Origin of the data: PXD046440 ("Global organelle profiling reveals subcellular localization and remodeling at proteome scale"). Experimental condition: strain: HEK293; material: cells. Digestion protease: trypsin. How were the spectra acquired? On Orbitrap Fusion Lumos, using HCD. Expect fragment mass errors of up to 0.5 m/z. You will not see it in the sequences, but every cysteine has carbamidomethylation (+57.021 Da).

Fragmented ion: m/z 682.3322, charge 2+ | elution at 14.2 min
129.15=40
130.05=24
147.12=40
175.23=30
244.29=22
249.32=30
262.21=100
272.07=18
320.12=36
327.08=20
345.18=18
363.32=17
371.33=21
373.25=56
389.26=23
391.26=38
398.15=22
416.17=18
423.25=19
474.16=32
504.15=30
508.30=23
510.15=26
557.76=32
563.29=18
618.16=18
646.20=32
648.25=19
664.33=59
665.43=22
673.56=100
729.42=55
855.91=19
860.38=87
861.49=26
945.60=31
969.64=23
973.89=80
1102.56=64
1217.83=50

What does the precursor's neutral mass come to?
1362.650 Da, from (m/z − 1.00728) × 2.

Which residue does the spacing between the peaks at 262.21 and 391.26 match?
The separation is 129.05, consistent with glutamate (E) at residue mass 129.04.

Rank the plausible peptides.
* RVQSEEMLEDK, 0.90

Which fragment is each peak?
147.12  y1
262.21  y2
391.26  y3
504.15  y4
729.42  b6
860.38  b7
1102.56  b9
1217.83  b10
129.15  a1
673.56  p-H2O++
861.49  b7 isotope

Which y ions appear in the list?
y1, y2, y3 and y4.

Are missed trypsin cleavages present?
1: after R1.